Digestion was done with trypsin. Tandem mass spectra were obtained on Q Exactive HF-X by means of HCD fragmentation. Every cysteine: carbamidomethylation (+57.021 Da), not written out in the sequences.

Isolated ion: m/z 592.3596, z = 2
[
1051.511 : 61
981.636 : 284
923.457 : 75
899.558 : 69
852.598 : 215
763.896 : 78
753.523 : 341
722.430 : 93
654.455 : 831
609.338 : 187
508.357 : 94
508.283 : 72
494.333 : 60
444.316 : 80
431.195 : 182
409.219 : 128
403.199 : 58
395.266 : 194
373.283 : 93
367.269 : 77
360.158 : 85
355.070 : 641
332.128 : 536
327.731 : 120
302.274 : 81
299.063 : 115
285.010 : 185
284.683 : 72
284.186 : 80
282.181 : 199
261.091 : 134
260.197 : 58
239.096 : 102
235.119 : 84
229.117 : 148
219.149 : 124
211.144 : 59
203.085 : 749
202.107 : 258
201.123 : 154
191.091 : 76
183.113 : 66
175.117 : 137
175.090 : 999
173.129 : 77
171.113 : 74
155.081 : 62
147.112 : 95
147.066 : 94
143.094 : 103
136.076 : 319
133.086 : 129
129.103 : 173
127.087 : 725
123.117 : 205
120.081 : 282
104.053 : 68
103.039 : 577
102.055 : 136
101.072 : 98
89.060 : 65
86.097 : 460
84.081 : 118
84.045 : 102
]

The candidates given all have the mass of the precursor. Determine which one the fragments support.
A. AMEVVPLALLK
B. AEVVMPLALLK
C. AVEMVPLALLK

Answer: A, AMEVVPLALLK. Matched b and y ions: 12 for A, 6 for B and 9 for C.

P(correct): 99%
Assignments: y1 at 147.112 | y2 at 260.197 | y3 at 373.283 | y4 at 444.316 | y6 at 654.455 | y6^2 at 327.731 | y7 at 753.523 | y8 at 852.598 | y9 at 981.636 | b2 at 203.085 | b3 at 332.128 | b4 at 431.195 | y1-H2O at 129.103 | a2 at 175.090 | a4 at 403.199 | internal EV-CO at 201.123 | internal PL at 211.144 | internal EV at 229.117 | internal ME at 261.091 | internal PLA at 282.181 | internal MEV at 360.158 | internal PLAL at 395.266 | imm E-H2O at 84.045 | imm K-NH3 at 84.081 | imm L/I at 86.097 | imm E at 102.055 | imm M at 104.053